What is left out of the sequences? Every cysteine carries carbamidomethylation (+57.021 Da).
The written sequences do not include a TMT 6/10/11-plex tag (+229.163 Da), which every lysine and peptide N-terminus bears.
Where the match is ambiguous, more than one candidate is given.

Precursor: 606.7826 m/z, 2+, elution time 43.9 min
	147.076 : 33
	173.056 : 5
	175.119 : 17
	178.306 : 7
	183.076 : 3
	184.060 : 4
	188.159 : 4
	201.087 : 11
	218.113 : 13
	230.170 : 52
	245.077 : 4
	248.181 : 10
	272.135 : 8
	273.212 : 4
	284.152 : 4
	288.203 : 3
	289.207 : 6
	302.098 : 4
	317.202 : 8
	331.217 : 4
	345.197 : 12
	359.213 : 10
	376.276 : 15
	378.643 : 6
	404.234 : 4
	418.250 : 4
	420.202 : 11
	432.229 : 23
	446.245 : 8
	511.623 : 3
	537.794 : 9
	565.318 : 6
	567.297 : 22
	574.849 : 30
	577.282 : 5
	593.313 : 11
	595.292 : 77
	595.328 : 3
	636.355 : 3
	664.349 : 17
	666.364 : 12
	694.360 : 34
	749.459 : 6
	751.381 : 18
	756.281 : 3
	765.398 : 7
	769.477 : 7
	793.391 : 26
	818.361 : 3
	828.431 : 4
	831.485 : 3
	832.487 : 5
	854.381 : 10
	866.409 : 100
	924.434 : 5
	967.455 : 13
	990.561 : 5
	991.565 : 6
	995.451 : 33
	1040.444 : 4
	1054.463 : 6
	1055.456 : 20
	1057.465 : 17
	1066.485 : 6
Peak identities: y1 +Q at 147.08 | y2 +A at 218.11 | b1 +D at 345.20 | b2 +S at 432.23 | b3 +Y at 595.29 | b4 +V at 694.36 | b5 +G at 751.38 | b6 +D at 866.41 | b7 +E at 995.45 | b8 +A at 1066.49 | y2-NH3 at 201.09 | b3-H2O at 577.28 | a1 at 317.20 | a2 at 404.23 | a3 at 567.30 | a4 at 666.36 | a7 at 967.46 | int(GD) at 173.06 | int(DE) at 245.08 | int(GDE) at 302.10 | cleaved tag at 230.17
Match: DSYVGDEAQ [very high]
Error: -0.2 ppm; Bond coverage: 8 of 8; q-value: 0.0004; Precursor neutral mass: 1211.551 Da; Termini: one end was not made by the enzyme; Order taken from the database: none

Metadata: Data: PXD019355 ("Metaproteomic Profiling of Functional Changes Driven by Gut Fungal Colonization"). The material is from Mus musculus. The sample: material: jejunal tissue. Proteins were cut into peptides with trypsin. For these measurements the instrument was Orbitrap Fusion Lumos and fragmentation was done by HCD.